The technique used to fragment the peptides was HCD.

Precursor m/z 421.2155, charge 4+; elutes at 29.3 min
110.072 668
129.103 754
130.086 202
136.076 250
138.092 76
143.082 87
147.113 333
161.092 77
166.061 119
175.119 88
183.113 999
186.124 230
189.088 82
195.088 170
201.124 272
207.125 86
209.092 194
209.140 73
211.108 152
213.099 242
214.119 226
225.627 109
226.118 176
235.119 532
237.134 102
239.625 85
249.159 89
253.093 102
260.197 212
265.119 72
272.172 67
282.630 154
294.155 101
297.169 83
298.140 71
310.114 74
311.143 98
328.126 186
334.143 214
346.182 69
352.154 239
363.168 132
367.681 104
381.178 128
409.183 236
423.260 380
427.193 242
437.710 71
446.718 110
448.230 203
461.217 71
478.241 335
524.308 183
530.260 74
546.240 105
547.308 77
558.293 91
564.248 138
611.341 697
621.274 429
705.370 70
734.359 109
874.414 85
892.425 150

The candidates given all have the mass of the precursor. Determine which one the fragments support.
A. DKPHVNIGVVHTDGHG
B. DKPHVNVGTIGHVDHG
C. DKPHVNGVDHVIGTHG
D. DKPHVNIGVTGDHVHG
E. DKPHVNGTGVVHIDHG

B; DKPHVNVGTIGHVDHG.

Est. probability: 98%
Labelled peaks: [(110.072, "Imm-H"), (621.274, "y6"), (478.241, "b4"), (427.193, "y4"), (213.099, "y2"), (409.183, "y4-18"), (448.230, "internal PHVN"), (328.126, "y3"), (226.118, "b2-18"), (195.088, "y2-18"), (282.630, "y5(2+)"), (892.425, "y9"), (564.248, "y5"), (446.718, "y9(2+)"), (734.359, "y7"), (546.240, "y5-18"), (367.681, "y7(2+)"), (294.155, "internal GHV"), (311.143, "y6(2+)"), (239.625, "b4(2+)"), (874.414, "y9-18"), (310.114, "y3-18"), (461.217, "b4-17"), (437.710, "y9-18(2+)"), (346.182, "b6(2+)")]